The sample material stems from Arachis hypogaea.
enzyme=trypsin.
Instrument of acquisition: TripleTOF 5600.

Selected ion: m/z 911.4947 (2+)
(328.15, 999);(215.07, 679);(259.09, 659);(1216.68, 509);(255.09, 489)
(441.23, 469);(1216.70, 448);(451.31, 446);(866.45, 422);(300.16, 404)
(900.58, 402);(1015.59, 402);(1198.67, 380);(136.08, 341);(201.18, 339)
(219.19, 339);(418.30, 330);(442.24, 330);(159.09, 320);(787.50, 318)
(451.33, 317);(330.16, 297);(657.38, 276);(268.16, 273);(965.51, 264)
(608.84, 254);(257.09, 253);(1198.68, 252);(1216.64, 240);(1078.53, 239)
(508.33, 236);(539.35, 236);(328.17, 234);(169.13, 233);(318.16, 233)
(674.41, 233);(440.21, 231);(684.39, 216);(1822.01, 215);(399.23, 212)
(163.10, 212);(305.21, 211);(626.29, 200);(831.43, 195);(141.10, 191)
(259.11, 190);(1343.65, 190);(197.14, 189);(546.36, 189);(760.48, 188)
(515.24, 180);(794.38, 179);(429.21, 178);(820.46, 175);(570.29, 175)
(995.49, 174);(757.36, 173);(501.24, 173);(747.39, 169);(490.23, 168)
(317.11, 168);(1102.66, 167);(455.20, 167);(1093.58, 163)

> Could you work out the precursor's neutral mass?
In daltons, 1820.975, from (m/z − 1.00728) × 2.

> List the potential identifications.
[iTRAQ8plex]-LQQLIDSNPVMLF (90%)

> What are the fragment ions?
b1 (418.30), b2 (546.36), b3 (674.41), b4 (787.50), b5 (900.58), b6 (1015.59), b7 (1102.66), b8 (1216.68), b3-NH3 (657.38), b8-H2O (1198.67), p (1822.01), tag ion (305.21)